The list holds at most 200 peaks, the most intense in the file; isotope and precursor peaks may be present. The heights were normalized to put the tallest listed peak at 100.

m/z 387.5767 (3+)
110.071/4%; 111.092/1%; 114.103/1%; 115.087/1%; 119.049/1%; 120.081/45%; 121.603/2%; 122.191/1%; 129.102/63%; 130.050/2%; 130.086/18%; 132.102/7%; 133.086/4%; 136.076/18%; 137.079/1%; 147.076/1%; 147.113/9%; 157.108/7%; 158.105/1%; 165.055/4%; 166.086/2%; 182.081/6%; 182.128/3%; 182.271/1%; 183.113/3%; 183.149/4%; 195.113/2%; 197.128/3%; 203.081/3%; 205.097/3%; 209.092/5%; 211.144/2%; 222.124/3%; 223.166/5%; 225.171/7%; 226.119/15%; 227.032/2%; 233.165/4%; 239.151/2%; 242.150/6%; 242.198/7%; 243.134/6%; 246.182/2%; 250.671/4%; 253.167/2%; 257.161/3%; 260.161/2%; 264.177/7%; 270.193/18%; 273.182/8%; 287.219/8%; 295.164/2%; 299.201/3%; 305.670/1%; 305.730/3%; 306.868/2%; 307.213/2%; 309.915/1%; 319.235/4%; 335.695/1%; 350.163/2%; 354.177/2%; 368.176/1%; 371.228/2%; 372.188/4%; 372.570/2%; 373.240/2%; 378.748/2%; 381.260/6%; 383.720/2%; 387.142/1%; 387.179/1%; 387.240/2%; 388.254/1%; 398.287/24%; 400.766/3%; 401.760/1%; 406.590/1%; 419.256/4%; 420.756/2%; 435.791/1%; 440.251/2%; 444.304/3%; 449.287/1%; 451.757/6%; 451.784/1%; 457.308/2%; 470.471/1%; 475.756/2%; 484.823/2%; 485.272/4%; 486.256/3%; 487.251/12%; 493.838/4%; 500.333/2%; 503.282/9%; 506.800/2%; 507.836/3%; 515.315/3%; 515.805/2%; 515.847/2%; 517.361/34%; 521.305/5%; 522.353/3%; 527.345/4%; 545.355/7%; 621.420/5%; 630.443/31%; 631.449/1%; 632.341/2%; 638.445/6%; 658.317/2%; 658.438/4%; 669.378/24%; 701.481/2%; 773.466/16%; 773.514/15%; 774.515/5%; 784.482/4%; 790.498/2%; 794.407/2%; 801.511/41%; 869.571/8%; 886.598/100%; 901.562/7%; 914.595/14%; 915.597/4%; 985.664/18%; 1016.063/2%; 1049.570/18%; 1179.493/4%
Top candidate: RLKFIDKQL (confidence 0.99)
PTMs: none; Calculated monoisotopic mass: 1159.7077 Da; Precursor error: +0.5 ppm; Backbone bonds with an ion: 7 of 8; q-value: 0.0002; Order taken from the database: R1-L2
Ion assignments:
mz,ion
120.081,F immonium
132.102,y(1)
242.150,y(2)-H2O
242.198,a(2)
243.134,y(2)-NH3
253.167,b(2)-NH3
260.161,y(2)
264.177,b(4)-H2O^2
270.193,b(2)
273.182,b(4)^2
371.228,y(3)-NH3
372.188,int DKQ
381.260,b(3)-NH3
398.287,b(3)
485.272,y(4)-H2O
486.256,y(4)-NH3
503.282,y(4)
506.800,b(8)-NH3^2
515.315,b(8)^2
517.361,a(4)
527.345,b(4)-H2O
545.355,b(4)
630.443,a(5)
631.449,a(5) M+1
658.438,b(5)
773.466,b(6)
901.562,b(7)

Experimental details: Species: Homo sapiens. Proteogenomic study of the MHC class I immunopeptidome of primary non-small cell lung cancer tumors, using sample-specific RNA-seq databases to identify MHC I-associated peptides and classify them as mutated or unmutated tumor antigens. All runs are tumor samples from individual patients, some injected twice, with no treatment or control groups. Sample conditions: material: lung tumor tissue; clinical group: non-small cell lung carcinoma; extract: MHC class I immunoprecipitation (W6/32), eluted peptides. Measurement was carried out with no protease digestion. Spectra from orbitrap.